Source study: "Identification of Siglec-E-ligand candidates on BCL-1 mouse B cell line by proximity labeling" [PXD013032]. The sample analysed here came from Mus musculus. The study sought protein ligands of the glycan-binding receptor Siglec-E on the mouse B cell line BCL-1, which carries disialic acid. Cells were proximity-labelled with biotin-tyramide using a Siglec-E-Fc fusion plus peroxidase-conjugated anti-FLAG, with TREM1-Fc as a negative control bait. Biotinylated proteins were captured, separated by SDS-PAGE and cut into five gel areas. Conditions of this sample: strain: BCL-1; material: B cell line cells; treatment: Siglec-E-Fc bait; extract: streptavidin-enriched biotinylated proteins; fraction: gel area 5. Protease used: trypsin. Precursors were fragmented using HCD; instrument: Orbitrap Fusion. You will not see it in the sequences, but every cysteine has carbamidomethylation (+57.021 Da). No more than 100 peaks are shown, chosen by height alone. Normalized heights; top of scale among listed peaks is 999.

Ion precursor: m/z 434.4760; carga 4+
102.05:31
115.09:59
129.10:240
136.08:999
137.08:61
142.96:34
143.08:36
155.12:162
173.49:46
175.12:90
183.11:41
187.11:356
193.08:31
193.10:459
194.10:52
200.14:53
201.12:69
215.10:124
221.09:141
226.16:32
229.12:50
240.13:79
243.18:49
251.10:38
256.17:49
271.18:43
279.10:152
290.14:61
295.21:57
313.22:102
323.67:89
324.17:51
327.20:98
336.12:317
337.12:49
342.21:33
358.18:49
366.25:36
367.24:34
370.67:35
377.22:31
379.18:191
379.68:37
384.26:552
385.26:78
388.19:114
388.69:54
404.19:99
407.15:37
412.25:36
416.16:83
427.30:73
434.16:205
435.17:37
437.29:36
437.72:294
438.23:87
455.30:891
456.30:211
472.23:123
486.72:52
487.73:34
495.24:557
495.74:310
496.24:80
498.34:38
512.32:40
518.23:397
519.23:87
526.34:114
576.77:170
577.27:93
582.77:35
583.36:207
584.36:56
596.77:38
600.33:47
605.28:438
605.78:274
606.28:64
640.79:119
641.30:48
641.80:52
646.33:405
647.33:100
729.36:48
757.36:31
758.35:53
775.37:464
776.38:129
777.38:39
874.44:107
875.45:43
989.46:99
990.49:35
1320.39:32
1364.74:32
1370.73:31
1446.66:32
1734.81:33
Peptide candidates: {"KALAAAGYDVEKNNS[Formyl]R": 0.90}
Modified residues: formylation on S15; Molecular formula: C73H119N23O26; Intensity explained: 87%; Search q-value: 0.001; Observed mass: 1733.875 Da; Order not fixed by the main ion series: K1-A2
Annotation:
Imm-E	102.05
AA-CO internal	115.09
Imm-Y	136.08
Imm-Y M+1	137.08
AA internal	143.08
y1	175.12
b2-NH3	183.11
DV-CO internal	187.11
GY-CO internal	193.10
GY-CO internal M+1	194.10
b2	200.14
VE-CO internal	201.12
DV internal	215.10
GY internal	221.09
VE internal	229.12
y4-NH3(2+)	251.10
ALA internal	256.17
YD internal	279.10
y2	290.14
b3-H2O	295.21
b3	313.22
y5(2+)	323.67
y5(2+) M+1	324.17
ALAA internal	327.20
GYD internal	336.12
GYD internal M+1	337.12
b4-H2O	366.25
b4-NH3	367.24
y6-H2O(2+)	379.18
y6-H2O(2+) M+1	379.68
b4	384.26
b4 M+1	385.26
y6(2+)	388.19
y6(2+) M+1	388.69
y3	404.19
a5	427.30
b5-H2O	437.29
y7(2+)	437.72
y7(2+) M+1	438.23
b5	455.30
b5 M+1	456.30
y8-NH3(2+)	486.72
y8(2+)	495.24
y8(2+) M+1	495.74
y8(2+) M+2	496.24
a6	498.34
y4	518.23
y4 M+1	519.23
b6	526.34
y9(2+)	576.77
y9(2+) M+1	577.27
b7	583.36
b7 M+1	584.36
y10-NH3(2+)	596.77
b12-H2O(2+)	600.33
y10(2+)	605.28
y10(2+) M+1	605.78
y10(2+) M+2	606.28
y11(2+)	640.79
y11(2+) M+1	641.30
y11(2+) M+2	641.80
y5	646.33
y5 M+1	647.33
y6-H2O	757.36
y6-NH3	758.35
y6	775.37
y6 M+1	776.38
y6 M+2	777.38
y7	874.44
y7 M+1	875.45
y8	989.46